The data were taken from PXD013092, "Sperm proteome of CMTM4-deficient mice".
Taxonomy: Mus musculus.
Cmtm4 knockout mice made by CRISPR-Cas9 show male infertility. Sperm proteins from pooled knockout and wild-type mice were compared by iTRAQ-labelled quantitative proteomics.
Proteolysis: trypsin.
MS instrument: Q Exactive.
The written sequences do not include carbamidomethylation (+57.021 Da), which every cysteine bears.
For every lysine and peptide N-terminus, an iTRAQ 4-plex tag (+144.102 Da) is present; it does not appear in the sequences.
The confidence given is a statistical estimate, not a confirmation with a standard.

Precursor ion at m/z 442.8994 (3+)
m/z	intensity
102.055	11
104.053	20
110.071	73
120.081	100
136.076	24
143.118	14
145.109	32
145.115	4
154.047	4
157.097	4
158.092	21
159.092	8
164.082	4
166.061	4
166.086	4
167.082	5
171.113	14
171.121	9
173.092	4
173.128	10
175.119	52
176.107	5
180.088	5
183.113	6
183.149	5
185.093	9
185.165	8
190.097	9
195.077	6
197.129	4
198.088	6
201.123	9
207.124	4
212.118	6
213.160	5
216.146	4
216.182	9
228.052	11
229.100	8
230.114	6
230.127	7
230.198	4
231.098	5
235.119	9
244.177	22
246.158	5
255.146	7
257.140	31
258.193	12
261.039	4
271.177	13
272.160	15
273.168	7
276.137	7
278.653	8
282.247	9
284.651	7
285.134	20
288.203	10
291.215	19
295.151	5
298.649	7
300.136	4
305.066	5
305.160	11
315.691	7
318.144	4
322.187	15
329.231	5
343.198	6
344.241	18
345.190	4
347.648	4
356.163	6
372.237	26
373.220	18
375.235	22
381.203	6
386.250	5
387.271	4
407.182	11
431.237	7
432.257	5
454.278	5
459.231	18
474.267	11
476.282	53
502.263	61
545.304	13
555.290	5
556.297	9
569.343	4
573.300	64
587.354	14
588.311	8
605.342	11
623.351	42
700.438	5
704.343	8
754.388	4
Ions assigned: [(175.119, "y1"), (288.203, "y2"), (375.235, "y3"), (476.282, "y4"), (623.351, "y5"), (754.388, "y6"), (244.177, "b1"), (373.220, "b2"), (502.263, "b3"), (573.300, "b4"), (704.343, "b5"), (158.092, "y1-NH3"), (271.177, "y2-NH3"), (605.342, "y5-H2O"), (555.290, "b4-H2O"), (216.182, "a1"), (474.267, "a3"), (545.304, "a4"), (173.128, "SL-CO internal"), (183.113, "SL-H2O internal"), (201.123, "SL internal"), (102.055, "imm E"), (104.053, "imm M"), (120.081, "imm F"), (145.109, "whole tag")]
Top candidate: VEEAMFTSLR
How sure: 99%
Also possible: none
Modified residues: only the fixed ones | Calculated monoisotopic mass: 1325.6771 Da | Precursor error: -0.6 ppm | Explained intensity: 48% | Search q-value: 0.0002 | From protein: Dynein, axonemal, heavy chain 6 (Dnah6, E9Q0B6) | Species: Mus musculus | Neutral mass: 1325.676 Da